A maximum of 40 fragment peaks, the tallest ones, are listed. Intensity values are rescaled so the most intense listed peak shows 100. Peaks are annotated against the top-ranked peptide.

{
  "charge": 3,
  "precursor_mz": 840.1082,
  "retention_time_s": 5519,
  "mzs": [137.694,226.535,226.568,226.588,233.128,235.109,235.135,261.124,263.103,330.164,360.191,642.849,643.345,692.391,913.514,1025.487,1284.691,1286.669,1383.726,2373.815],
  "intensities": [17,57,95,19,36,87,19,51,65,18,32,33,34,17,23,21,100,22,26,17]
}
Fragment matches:
internal PY-28: 233.128
a2: 235.109
internal PY: 261.124
b2: 263.103
y11^2+: 642.849
y11^2+ isotope: 643.345
y12^2+: 692.391
y16^2+: 913.514
y11: 1284.691
y12: 1383.726
Proposed sequence: DFAPYVLDTIVPEGQKQEDILK
Probability: 60%
Close rivals: -
Precursor neutral mass: 2517.303 Da

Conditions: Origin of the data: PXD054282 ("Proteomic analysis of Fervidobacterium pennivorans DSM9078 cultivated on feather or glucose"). The sample was taken from Fervidobacterium pennivorans DSM 9078. Sample details: strain: DSM 9078; genome: CP003260. The sample was digested using trypsin. Instrument for these spectra: Orbitrap Exploris 480.